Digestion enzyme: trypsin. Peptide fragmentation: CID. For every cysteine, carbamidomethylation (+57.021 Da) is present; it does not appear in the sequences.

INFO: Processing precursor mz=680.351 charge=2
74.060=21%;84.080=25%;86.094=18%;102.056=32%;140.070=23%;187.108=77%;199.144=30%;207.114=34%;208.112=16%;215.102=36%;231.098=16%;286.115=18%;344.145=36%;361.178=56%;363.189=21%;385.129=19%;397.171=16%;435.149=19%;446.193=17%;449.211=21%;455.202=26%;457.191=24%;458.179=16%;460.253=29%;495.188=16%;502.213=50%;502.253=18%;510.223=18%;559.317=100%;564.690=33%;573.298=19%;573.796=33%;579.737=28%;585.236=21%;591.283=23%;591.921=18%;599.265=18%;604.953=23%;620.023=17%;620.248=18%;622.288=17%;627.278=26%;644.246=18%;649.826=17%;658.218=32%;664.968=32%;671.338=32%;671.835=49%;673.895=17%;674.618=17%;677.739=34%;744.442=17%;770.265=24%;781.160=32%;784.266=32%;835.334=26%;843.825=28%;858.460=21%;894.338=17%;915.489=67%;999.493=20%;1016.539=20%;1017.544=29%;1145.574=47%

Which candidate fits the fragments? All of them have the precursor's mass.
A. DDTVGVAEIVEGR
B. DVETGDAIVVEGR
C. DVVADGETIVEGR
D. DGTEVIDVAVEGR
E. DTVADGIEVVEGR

B, peptide DVETGDAIVVEGR.

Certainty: fairly confident
Peak assignments:
- 74.060: imm(T)
- 86.094: imm(L/I)
- 102.056: imm(E)
- 187.108: a2
- 215.102: b2
- 344.145: b3
- 361.178: y3
- 460.253: y4
- 502.213: b5
- 559.317: y5
- 573.298: y11^2
- 671.338: parent-H2O^2
- 671.835: parent-NH3^2
- 858.460: y8
- 915.489: y9
- 999.493: b10
- 1016.539: y10
- 1145.574: y11